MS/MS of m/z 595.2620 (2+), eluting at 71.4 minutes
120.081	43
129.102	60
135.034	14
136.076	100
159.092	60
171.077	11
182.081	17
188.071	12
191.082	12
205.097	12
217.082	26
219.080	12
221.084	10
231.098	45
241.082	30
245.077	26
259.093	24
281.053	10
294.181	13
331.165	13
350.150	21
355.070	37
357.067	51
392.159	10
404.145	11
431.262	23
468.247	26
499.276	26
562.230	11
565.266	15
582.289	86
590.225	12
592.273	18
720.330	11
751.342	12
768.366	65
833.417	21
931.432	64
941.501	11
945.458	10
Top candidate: EEYWNSSKF
ID confidence: 99%
Mods: none
Monoisotopic mass: 1188.5088 Da
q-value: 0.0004
Protein: Spermatogenesis-defective protein 39 homolog (VIPAS39, Q9H9C1)
Taxon: Homo sapiens
Fragment ions:
294.181,y2
468.247,y4
582.289,y5
768.366,y6
931.432,y7
259.093,b2
565.266,y5-NH3
751.342,y6-NH3
241.082,b2-H2O
404.145,b3-H2O
590.225,b4-H2O
231.098,a2
350.150,internal YW
120.081,Imm-F
136.076,Imm-Y
159.092,Imm-W

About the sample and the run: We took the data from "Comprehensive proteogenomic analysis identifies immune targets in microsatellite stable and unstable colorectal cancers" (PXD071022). Sample from Homo sapiens. Sample conditions: material: primary tumor tissue (colon); clinical group: colorectal signet ring cell carcinoma; extract: HLA class I peptides (W6/32 immunoprecipitation). Keep in mind that nobody digested this sample with a protease before measuring it. Source instrument: Orbitrap Ascend.